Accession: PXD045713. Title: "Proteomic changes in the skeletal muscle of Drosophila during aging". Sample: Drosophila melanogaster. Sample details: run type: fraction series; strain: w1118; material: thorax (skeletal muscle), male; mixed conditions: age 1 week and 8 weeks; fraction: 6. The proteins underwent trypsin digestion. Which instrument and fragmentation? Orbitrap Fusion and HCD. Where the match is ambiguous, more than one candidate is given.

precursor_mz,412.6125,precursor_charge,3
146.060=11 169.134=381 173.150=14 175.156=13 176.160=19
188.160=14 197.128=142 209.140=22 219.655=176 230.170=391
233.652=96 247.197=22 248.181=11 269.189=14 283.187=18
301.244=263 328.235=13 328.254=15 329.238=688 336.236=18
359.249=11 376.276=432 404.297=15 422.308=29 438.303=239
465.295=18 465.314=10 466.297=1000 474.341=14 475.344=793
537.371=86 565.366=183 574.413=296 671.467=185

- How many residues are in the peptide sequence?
  It has 7 residues.

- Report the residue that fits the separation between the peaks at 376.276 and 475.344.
  That is a gap of 99.068, so it matches valine (V) (residue mass 99.068).

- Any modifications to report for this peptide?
  Reportable modification: yes; a TMT 6/10/11-plex tag on the N-terminus and a TMT 6/10/11-plex tag on K7.

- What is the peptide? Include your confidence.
  1. [TMT6plex]-VHVPVVK[TMT6plex]: high

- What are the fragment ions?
  376.276 y1+ | 475.344 y2+ | 574.413 y3+ | 671.467 y4+ | 336.236 y4++ | 329.238 b1+ | 466.297 b2+ | 233.652 b2++ | 565.366 b3+ | 283.187 b3++ | 359.249 y1-NH3+ | 301.244 a1+ | 438.303 a2+ | 537.371 a3+ | 169.134 int(VP-CO) | 197.128 int(VP) | 230.170 tag ion

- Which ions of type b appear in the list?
  b1, b2 and b3.

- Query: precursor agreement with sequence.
  From the calculated m/z, 412.6129, an error of -0.9 ppm follows.